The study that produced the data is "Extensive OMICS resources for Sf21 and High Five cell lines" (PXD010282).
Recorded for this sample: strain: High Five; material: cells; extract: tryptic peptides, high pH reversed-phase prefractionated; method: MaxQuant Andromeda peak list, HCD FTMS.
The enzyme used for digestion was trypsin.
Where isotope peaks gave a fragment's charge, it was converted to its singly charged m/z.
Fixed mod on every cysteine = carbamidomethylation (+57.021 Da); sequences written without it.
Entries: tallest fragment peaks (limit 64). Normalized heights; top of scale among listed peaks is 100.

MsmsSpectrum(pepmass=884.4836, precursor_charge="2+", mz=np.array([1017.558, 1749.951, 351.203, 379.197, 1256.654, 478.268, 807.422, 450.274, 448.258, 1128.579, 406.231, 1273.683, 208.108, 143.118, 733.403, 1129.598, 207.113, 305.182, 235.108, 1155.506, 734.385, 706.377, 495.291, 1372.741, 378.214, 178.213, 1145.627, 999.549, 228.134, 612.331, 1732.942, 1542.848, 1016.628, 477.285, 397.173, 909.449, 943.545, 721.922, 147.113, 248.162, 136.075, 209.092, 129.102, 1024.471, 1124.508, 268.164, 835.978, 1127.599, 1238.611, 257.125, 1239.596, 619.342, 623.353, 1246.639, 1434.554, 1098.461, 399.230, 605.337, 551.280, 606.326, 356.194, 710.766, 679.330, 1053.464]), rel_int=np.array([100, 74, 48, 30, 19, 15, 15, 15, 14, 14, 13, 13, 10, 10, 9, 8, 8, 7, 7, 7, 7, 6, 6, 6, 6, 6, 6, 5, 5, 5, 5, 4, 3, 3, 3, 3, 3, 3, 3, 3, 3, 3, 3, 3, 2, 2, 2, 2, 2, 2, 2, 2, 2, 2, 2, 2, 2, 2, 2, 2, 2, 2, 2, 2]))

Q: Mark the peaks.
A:
y(1) 147.113
y(2) 248.162
y(3) 305.182
y(4) 406.231
y(6) 619.342
y(7) 706.377
y(8) 807.422
y(10) 1017.558
y(11) 1145.627
y(12) 1273.683
y(13) 1372.741
y(15) 1542.848
b(5) 495.291
b(6) 623.353
y(1)-H2O 129.102
y(10)-H2O 999.549
y(11)-H2O 1127.599
y(11)-NH3 1128.579
y(12)-NH3 1256.654
b(2)-H2O 208.108
b(2)-NH3 209.092
b(4)-H2O 378.214
b(4)-NH3 379.197
b(5)-H2O 477.285
b(5)-NH3 478.268
b(6)-H2O 605.337
b(6)-NH3 606.326
b(7)-H2O 733.403
b(7)-NH3 734.385
b(9)-H2O 943.545
b(12)-NH3 1246.639
internal VQ 228.134
internal QQ 257.125
internal PGL 268.164
internal VQQ 356.194

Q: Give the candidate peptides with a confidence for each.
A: QPGLVQQPLTSNVTGTK (0.99)

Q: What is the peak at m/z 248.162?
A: For m/z 248.162, the assignment is y(2): the last 2 residues (TK), charge 1+.

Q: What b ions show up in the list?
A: b5 and b6.

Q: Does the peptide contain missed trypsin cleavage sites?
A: There are none.

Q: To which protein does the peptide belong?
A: SAP30-binding protein (LOC118265914, A0A2H1W3S1, Spodoptera frugiperda), residues 254 to 270; the same sequence is also encoded elsewhere (other genes: 1).